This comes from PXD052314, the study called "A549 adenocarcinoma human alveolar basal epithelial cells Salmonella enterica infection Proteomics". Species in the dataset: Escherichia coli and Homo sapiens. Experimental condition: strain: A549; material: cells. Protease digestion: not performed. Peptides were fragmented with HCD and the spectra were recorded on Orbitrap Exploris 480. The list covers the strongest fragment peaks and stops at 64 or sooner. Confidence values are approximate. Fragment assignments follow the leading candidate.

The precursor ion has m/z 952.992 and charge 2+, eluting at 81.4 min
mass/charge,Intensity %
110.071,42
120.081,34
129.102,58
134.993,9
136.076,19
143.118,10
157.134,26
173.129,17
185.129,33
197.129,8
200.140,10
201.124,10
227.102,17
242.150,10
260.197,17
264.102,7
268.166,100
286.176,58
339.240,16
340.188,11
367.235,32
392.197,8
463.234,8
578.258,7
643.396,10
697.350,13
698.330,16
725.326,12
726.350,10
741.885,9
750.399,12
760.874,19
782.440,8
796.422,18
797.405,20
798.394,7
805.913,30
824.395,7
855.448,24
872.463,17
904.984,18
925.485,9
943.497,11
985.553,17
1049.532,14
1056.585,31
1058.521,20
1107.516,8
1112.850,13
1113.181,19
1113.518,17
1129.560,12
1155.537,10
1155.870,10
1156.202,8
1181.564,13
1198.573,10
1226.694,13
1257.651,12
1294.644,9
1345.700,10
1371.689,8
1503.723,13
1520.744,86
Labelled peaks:
ion	m/z
Imm-F	120.081
a2	157.134
b2	185.129
y2	264.102
b3-H2O	268.166
b3	286.176
int. PEL	340.188
b4-H2O	367.235
y3	392.197
y4	463.234
y5	578.258
int. PELTQQ	697.350
y6	725.326
y13++	760.874
y7	824.395
y10	1181.564
y11	1294.644
y13-NH3	1503.723
y13	1520.744
Rank 1: ALTVPELTQQVFDAKNM
Confidence: almost certain, 99%
Mods: none
Share of listed intensity explained: 42%
Bonds covered: 11 of 16
Protein: Tubulin beta chain (TUBB, P07437)
Protein's organism: Homo sapiens
Measured neutral mass: 1903.969 Da
Order not fixed by the main ion series: A1-L2, P5-E6, T8-Q10, N16-M17